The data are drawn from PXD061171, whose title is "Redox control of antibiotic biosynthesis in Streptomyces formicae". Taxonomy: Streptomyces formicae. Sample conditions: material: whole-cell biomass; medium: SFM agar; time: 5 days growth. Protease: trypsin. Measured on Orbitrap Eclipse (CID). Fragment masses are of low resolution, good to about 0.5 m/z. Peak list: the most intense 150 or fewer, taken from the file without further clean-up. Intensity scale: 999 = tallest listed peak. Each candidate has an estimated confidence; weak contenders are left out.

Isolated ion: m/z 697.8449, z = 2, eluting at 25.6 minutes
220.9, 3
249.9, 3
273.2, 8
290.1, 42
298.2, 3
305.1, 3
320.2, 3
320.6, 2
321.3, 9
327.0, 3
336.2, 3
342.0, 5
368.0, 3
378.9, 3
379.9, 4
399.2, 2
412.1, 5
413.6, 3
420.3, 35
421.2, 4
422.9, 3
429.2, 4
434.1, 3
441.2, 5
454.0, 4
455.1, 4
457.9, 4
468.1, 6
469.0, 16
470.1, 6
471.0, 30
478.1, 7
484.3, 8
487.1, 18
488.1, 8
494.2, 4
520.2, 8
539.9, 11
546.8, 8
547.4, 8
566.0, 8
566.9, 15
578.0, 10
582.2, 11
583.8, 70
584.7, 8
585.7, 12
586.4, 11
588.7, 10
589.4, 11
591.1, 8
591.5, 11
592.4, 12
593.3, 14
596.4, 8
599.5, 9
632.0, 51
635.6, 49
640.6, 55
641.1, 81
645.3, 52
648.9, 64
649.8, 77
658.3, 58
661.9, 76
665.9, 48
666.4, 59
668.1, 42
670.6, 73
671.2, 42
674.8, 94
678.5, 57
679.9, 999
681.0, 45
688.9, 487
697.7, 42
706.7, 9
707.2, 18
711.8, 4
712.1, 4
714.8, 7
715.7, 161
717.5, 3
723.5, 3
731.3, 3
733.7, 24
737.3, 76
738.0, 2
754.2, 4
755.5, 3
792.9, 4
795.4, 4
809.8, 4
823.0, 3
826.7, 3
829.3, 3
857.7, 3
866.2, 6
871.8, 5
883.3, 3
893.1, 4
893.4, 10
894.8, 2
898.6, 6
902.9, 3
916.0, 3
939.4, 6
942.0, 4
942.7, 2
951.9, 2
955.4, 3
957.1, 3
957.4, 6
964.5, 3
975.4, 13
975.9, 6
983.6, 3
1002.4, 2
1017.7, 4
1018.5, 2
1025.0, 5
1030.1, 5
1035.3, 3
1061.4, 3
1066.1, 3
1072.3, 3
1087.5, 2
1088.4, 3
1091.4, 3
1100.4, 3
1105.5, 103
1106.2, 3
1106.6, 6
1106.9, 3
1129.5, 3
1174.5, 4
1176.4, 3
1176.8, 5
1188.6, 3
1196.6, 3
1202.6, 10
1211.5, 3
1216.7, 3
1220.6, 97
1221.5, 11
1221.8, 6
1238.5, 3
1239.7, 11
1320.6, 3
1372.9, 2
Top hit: [TMTpro]-DTTDRPDDR 95%
Modifications: a TMTpro tag on the N-terminus
Formula: C49[13C]7H92N16[15N]2O23
Backbone bonds with an ion: 4 of 8
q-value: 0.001
Source protein: Phytanoyl-CoA dioxygenase (KY5_6964c, A0A291QK82)
Organism: Streptomyces formicae
What each peak is: {"688.9": "parent-H2O++", "1105.5": "b7", "1220.6": "b8", "641.1": "y5-NH3", "737.3": "b4", "658.3": "y5", "290.1": "y2", "420.3": "b1", "1221.5": "b8 iso1", "421.2": "b1 iso1"}